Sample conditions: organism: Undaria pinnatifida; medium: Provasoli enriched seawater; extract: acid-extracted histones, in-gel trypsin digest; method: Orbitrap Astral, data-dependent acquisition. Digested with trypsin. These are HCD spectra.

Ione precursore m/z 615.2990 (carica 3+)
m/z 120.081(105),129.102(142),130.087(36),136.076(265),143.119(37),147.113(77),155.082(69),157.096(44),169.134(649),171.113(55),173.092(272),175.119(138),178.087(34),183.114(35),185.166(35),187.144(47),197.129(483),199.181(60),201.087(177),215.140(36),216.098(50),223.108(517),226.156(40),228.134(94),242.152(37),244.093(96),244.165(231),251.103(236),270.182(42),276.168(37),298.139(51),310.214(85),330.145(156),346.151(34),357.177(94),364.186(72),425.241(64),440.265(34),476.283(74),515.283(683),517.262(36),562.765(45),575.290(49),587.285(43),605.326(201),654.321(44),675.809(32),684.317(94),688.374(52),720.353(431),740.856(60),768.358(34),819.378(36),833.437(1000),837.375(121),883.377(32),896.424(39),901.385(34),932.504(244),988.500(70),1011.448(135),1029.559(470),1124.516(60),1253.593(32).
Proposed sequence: SYILNELDQNHEGSPK
ID confidence: 99%
Other contenders: none close
Mods: none; Formula: C79H122N22O29; Precursor mass error: +0.2 ppm; From protein: ATP-dependent Clp protease ATP-binding subunit clpA-like protein (clpC, A0A6B7IL97); Protein positions: 136-151; Neutral mass: 1842.875 Da
Ion assignments: 129.102 y1-H2O, 130.087 y1-NH3, 136.076 imm(Y), 147.113 y1, 157.096 y3-H2O 2+, 223.108 a2, 226.156 y2-H2O, 244.165 y2, 251.103 b2, 357.177 LNE internal, 364.186 b3, 517.262 y5, 562.765 y10 2+, 654.321 y6, 675.809 y12-NH3 2+, 684.317 y12 2+, 720.353 b6, 740.856 y13 2+, 768.358 y7, 833.437 b7, 896.424 y8, 1011.448 y9, 1253.593 y11